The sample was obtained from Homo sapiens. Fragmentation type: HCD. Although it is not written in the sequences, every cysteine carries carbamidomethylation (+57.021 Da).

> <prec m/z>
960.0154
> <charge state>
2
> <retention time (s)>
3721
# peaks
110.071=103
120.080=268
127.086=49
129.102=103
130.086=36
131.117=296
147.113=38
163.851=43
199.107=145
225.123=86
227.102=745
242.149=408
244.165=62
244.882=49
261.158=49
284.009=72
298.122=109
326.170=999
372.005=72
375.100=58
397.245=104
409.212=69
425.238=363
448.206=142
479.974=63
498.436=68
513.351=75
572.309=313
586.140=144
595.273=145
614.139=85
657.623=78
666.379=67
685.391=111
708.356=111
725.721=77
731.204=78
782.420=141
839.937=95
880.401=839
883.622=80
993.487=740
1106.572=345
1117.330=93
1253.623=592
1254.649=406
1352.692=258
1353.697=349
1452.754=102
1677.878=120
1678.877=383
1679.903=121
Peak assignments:
147.113  y1
448.206  y4
595.273  y5
708.356  y6
880.401  y8
993.487  y9
1106.572  y10
1253.623  y11
1352.692  y12
1677.878  y15
242.149  b2
666.379  b6
129.102  y1-H2O
130.086  y1-NH3
225.123  b2-NH3
326.170  internal-PEV
425.238  internal-PEVV
572.309  internal-PEVVF
685.391  internal-PEVVFI
120.080  imm F
1353.697  y12 isotope
Candidate peptides:
1) LQPEVVFILGDIFDEGK: firm, 99%
Modifications: none | Share of listed intensity explained: 61% | Protein match: Metallophosphoesterase 1 (MPPE1, Q53F39) | Species: Homo sapiens | Precursor neutral mass: 1918.016 Da | Residues the ladder does not order: L1-Q2, P3-V5, G10-D11, D14-G16